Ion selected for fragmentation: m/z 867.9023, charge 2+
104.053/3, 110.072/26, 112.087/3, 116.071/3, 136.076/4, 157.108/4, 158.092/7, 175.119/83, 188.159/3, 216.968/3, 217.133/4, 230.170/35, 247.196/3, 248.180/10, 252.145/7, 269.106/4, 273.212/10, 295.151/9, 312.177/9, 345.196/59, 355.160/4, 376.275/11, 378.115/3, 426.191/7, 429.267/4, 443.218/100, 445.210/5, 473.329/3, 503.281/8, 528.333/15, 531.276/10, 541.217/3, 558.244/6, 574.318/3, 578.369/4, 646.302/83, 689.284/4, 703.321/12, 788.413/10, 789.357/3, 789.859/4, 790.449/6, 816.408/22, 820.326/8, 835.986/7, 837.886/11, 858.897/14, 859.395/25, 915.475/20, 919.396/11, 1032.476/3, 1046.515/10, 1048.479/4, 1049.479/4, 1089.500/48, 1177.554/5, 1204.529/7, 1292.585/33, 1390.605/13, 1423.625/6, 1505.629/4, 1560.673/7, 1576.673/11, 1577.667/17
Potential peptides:
1. [TMT6plex]-DWDGIVMMDMHR, probability 99%
Mods: a TMT 6/10/11-plex tag on the N-terminus | Chemical formula: C71[13C]4H116N19[15N]O21S3 | Mass error: +0.6 ppm | Intensity explained: 81% | Bond coverage: 11 of 11 | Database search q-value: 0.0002 | Neutral mass: 1733.790 Da | Residues the ladder does not order: none
Annotated peaks:
104.053/3 "immonium M", 110.072/26 "immonium H", 112.087/3 "immonium R-NH3", 116.071/3 "n/a", 136.076/4 "n/a", 157.108/4 "y1-H2O", 158.092/7 "y1-NH3", 175.119/83 "y1", 188.159/3 "n/a", 216.968/3 "n/a", 217.133/4 "n/a", 230.170/35 "cleaved tag", 247.196/3 "n/a", 248.180/10 "n/a", 252.145/7 "n/a", 269.106/4 "internal MH", 273.212/10 "n/a", 295.151/9 "y2-NH3", 312.177/9 "y2", 345.196/59 "b1", 355.160/4 "n/a", 376.275/11 "n/a", 378.115/3 "internal MMD", 426.191/7 "y3-NH3", 429.267/4 "n/a", 443.218/100 "y3", 445.210/5 "n/a", 473.329/3 "n/a", 503.281/8 "a2", 528.333/15 "n/a", 531.276/10 "b2", 541.217/3 "y4-NH3", 558.244/6 "y4", 574.318/3 "n/a", 578.369/4 "n/a", 646.302/83 "b3", 689.284/4 "y5", 703.321/12 "b4", 788.413/10 "a5", 789.357/3 "n/a", 789.859/4 "n/a", 790.449/6 "n/a", 816.408/22 "b5", 820.326/8 "y6", 835.986/7 "n/a", 837.886/11 "n/a", 858.897/14 "prec-H2O++", 859.395/25 "prec-NH3++", 915.475/20 "b6", 919.396/11 "y7", 1032.476/3 "y8", 1046.515/10 "b7", 1048.479/4 "n/a", 1049.479/4 "n/a", 1089.500/48 "y9", 1177.554/5 "b8", 1204.529/7 "y10", 1292.585/33 "b9", 1390.605/13 "y11", 1423.625/6 "b10", 1505.629/4 "n/a", 1560.673/7 "b11", 1576.673/11 "n/a", 1577.667/17 "n/a"

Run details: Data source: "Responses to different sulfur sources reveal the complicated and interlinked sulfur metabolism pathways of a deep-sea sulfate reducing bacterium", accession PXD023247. Species sampled: Oceanidesulfovibrio marinus. Sample conditions: run type: fraction series; strain: CS1; material: cells. Protein cleavage by trypsin. For these measurements the instrument was Q Exactive Plus and fragmentation was done by HCD.